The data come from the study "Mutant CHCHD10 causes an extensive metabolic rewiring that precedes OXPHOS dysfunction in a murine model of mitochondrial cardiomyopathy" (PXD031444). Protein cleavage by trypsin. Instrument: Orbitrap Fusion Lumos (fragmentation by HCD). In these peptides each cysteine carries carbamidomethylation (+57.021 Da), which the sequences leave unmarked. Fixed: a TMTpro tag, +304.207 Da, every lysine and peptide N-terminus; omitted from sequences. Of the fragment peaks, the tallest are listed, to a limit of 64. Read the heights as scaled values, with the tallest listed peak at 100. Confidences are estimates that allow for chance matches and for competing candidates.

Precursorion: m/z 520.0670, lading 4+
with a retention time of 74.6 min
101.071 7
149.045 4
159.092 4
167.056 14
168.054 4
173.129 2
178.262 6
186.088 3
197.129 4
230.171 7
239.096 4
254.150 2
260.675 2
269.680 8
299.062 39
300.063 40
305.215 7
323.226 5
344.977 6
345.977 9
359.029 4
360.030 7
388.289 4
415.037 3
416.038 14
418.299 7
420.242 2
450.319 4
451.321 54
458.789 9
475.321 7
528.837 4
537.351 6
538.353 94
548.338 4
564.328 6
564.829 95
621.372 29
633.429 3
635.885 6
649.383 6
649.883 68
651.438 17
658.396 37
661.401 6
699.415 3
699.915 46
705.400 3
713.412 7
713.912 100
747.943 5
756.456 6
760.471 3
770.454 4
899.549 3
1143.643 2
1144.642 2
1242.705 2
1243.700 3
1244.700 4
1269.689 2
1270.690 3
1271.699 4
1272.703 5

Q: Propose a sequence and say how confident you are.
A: LGWVRPDLGQLSK (99%)

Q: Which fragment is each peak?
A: 451.321 y1, 538.353 y2, 269.680 y2 2+, 651.438 y3, 418.299 b1, 475.321 b2, 661.401 b3, 760.471 b4, 458.789 b5 2+, 564.829 b7 2+, 621.372 b8 2+, 649.883 b9 2+, 713.912 b10 2+, 770.454 b11 2+, 260.675 y2-H2O 2+, 633.429 y3-H2O, 899.549 b5-NH3, 705.400 b10-NH3 2+, 186.088 internal-GQ, 101.071 imm. Q, 159.092 imm. W, 305.215 cleaved tag